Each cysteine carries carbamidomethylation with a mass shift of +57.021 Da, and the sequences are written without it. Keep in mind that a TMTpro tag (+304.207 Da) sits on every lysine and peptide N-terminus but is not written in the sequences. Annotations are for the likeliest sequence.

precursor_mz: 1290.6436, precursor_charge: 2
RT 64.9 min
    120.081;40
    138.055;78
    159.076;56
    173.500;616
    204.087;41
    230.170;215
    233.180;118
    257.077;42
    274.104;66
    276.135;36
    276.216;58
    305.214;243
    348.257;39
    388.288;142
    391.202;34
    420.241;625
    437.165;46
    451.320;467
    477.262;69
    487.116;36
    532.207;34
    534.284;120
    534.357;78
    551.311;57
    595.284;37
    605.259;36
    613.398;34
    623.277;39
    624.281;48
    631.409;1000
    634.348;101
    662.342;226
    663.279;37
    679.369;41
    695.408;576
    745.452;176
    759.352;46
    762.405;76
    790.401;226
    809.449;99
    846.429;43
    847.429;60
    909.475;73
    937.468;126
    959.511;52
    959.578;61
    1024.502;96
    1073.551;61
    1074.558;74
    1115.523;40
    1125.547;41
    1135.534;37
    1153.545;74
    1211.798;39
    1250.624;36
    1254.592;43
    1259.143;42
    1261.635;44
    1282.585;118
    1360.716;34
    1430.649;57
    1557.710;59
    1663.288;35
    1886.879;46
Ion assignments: 451.32 y1, 695.41 y3, 809.45 y4, 420.24 b1, 477.26 b2, 534.28 b3, 662.34 b4, 790.40 b5, 937.47 b6, 1024.50 b7, 1153.55 b8, 1282.59 b9, 1557.71 b11, 534.36 y2-64, 631.41 y3-64, 745.45 y4-64, 959.58 y6-64, 1135.53 b8-18, 634.35 a4, 762.41 a5, 909.48 a6, 1125.55 a8, 1254.59 a9, 120.08 Imm-F, 305.21 cleaved tag
Shortlist:
  DGGQQFSEEFQTLNPM(+15.99)K, 0.99
Mods: oxidation on M16
Precursor error: -3.7 ppm
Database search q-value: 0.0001
Protein match: Maleylacetoacetate isomerase (Gstz1, P57113)
Protein positions: 41-57

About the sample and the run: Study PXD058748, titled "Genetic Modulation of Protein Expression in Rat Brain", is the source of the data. The sample was taken from Rattus norvegicus. Digest: trypsin. Fragment spectra were generated by HCD and measured on Orbitrap Fusion.